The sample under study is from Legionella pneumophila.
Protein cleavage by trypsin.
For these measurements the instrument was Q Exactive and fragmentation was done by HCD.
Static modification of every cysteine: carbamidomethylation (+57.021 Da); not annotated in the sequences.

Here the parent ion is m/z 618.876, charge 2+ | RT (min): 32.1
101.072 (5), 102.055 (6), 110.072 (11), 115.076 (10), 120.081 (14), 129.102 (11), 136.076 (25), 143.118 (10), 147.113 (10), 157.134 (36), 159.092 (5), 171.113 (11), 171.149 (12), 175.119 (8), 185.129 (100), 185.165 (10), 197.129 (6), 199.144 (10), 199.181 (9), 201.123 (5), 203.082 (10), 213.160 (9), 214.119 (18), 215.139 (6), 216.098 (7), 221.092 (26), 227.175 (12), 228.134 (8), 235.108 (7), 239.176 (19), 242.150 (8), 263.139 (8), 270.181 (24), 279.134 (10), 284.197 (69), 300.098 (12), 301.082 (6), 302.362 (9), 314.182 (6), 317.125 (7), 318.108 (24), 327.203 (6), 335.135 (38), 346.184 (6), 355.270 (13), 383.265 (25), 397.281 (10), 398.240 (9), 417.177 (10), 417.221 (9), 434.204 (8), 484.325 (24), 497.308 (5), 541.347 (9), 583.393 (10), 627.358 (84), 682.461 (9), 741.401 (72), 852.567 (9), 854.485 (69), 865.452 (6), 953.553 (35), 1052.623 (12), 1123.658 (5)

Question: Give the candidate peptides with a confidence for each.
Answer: IAVVINPIAGGGR, 0.99

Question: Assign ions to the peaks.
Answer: 143.118 = AV-CO internal, 157.134 = a2, 171.113 = AV internal, 171.149 = VV-CO internal, 175.119 = y1, 185.129 = b2, 185.165 = VI-CO internal, 199.144 = VV internal, 213.160 = VI internal, 228.134 = IN internal, 242.150 = IAG internal, 270.181 = AVV internal, 284.197 = b3, 314.182 = y7^2+, 327.203 = VIN internal, 346.184 = y4, 355.270 = a4, 383.265 = b4, 417.221 = y5, 627.358 = y7, 741.401 = y8, 854.485 = y9, 953.553 = y10, 1052.623 = y11, 1123.658 = y12

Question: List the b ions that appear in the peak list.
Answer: b2, b3 and b4.

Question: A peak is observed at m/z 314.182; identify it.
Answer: The m/z 314.182 peak is y7^2+, meaning the last 7 residues (PIAGGGR), charge 2+.

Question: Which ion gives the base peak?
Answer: m/z 185.129 is identified as b2, representing the first 2 residues (IA), charge 1+.